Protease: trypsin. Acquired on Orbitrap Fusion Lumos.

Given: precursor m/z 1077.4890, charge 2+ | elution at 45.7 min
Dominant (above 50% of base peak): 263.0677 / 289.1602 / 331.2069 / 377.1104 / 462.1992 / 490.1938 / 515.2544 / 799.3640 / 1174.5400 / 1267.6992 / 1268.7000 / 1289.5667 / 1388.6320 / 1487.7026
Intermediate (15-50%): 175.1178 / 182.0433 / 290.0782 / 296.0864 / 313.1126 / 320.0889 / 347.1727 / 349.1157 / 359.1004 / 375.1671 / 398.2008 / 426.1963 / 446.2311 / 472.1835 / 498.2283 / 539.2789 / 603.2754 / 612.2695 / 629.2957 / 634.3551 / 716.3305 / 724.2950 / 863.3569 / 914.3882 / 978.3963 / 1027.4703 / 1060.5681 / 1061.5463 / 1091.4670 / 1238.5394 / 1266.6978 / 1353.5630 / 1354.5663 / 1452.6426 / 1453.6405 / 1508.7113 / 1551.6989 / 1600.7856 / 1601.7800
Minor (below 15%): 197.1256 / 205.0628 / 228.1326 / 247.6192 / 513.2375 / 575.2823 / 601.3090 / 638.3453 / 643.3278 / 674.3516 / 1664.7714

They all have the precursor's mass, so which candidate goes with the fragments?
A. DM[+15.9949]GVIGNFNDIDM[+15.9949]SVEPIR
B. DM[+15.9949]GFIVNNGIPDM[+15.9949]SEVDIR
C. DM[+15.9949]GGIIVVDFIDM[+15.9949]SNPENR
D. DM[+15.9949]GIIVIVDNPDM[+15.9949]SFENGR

DM[+15.9949]GGIIVVDFIDM[+15.9949]SNPENR, candidate C. b and y ions matched to peaks: 3 for A, 5 for B, 18 for C and 3 for D.

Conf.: almost certain, 99%
Assignments: y1 (175.1178) | int. GGI (228.1326) | b2 (263.0677) | y2 (289.1602) | b4-CH4SO (313.1126) | b3 (320.0889) | a4 (349.1157) | b4-H2O (359.1004) | int. M[+15.9949]GGI (375.1671) | b4 (377.1104) | b5-CH4SO (426.1963) | a5 (462.1992) | b5-H2O (472.1835) | b5 (490.1938) | y4-NH3 (498.2283) | y4 (515.2544) | b6-CH4SO (539.2789) | a6 (575.2823) | b6 (603.2754) | y5-NH3 (612.2695) | y5 (629.2957) | b7-CH4SO (638.3453) | y6 (716.3305) | y7-CH4SO (799.3640) | y7 (863.3569) | y8-CH4SO (914.3882) | y8 (978.3963) | y9-CH4SO (1027.4703) | y9 (1091.4670) | y10-CH4SO (1174.5400) | y10 (1238.5394) | y11-CH4SO (1289.5667) | y11 (1353.5630) | y11 iso1 (1354.5663) | y12-CH4SO (1388.6320) | y12 (1452.6426) | y12 iso1 (1453.6405) | y13-CH4SO (1487.7026) | y13 (1551.6989) | y14-CH4SO (1600.7856) | y14-CH4SO iso1 (1601.7800) | y14 (1664.7714)